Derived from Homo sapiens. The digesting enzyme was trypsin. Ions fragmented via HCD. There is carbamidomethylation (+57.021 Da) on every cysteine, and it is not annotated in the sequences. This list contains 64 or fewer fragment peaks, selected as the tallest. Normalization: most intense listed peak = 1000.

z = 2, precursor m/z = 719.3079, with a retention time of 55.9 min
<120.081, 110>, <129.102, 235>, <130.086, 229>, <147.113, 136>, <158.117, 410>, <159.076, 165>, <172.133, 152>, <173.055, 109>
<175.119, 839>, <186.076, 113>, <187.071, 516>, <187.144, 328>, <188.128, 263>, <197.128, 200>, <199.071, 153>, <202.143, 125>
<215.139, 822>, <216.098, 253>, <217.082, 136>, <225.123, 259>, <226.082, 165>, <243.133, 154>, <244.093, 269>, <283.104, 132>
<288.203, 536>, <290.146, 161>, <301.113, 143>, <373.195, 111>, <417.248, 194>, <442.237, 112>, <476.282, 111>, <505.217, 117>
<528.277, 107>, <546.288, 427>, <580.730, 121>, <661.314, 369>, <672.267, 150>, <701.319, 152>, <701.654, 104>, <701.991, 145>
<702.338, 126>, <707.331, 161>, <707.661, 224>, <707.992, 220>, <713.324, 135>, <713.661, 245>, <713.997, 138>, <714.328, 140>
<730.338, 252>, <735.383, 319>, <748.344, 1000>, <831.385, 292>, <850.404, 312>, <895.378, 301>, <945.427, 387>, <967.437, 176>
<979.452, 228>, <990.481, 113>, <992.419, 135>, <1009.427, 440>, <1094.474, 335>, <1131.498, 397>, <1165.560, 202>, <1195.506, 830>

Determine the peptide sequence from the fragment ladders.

The precursor ion at m/z 719.3079 carries charge 2+, so its neutral mass is 1436.601 Da.

With water plus a proton (19.018) as the starting point, the y ladder from the C-terminus reads:
y1 175.119: +156.101 = R
y2 288.203: +113.084 = L/I
y3 417.248: +129.045 = E
y4 546.288: +129.040 = E
y5 661.314: +115.026 = D
y6 748.344: +87.030 = S
y7 895.378: +147.034 = M(+15.99)
y8 1009.427: +114.049 = N
Remainder from the last y ion to MH+: 428.18 = a gap, left open

What the steps support is [428.18]NM[Oxidation]SDEELR; they leave the rest open. Leu and Ile weigh the same, so both are written L.

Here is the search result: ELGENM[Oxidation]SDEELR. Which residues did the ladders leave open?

- ELGE: calculated 428.191, observed 428.18
Its calculated mass is 1436.609 Da, and the precursor gives 1436.601.

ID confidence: very strong
Assignments: 159.076 [int GE-CO], 175.119 [y1+], 187.071 [int GE], 215.139 [a2+], 216.098 [int EN-CO], 225.123 [b2-H2O+], 226.082 [int EN-H2O], 243.133 [b2+], 244.093 [int EN], 283.104 [int GEN-H2O], 288.203 [y2+], 301.113 [int GEN], 417.248 [y3+], 505.217 [y8++], 528.277 [y4-H2O+], 546.288 [y4+], 661.314 [y5+], 672.267 [b6-H2O+], 730.338 [y6-H2O+], 748.344 [y6+], 831.385 [y7-CH4SO+], 895.378 [y7+], 945.427 [y8-CH4SO+], 1009.427 [y8+], 1131.498 [y10-CH4SO+]